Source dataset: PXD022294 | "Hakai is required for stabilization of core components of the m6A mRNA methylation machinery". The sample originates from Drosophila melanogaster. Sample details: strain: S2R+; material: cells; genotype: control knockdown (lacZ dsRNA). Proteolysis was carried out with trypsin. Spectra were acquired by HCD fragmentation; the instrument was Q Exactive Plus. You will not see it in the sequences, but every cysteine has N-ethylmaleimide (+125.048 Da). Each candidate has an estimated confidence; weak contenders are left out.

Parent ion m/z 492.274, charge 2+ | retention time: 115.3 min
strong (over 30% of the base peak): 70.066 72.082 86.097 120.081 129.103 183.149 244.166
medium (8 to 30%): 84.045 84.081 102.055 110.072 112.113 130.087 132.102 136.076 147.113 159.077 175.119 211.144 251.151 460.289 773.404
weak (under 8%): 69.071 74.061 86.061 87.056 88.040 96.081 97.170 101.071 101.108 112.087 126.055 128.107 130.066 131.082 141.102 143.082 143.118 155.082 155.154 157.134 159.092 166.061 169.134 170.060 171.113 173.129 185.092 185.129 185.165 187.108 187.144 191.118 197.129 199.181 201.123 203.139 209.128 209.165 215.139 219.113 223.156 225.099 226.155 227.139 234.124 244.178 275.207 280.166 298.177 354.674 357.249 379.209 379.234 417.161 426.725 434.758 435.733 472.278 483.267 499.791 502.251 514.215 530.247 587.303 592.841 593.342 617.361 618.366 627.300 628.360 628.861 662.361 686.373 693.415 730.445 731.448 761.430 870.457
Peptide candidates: unknown
Measured neutral mass: 982.533 Da